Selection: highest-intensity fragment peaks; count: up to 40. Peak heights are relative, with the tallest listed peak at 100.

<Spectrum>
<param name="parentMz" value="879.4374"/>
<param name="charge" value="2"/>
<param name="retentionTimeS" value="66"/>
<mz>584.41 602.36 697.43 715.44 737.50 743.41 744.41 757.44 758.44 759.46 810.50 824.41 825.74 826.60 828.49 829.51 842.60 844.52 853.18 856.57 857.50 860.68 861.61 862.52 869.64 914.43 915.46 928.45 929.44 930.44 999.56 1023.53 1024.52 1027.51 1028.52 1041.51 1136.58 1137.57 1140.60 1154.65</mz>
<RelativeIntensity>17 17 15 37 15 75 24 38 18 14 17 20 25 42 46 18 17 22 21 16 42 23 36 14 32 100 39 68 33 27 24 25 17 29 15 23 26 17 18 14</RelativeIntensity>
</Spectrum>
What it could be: {"GIATC[Carbamidomethyl]VLLGNP[Oxidation]DEINR": "outside chance"}
Precursor neutral mass: 1756.860 Da
Peak annotations: 828.49 [b8], 715.44 [b7], 999.56 [b10], 829.51 [b8 13C], 810.50 [b8-H2O], 602.36 [b6], 584.41 [b6-H2O], 697.43 [b7-H2O]

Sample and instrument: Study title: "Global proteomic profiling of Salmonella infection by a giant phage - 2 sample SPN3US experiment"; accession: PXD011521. Cells pelleted and boiled in SDS buffer; SDS-PAGE with six gel slices per lane; TCEP reduction, iodoacetamide alkylation, trypsin digestion; label-free HPLC-ESI-MS/MS on an LTQ Orbitrap Velos Pro. The protein sample was treated with trypsin for digestion. Mass spectrometer: LTQ Orbitrap Velos. MS2 resolution: low (0.5 m/z tolerance).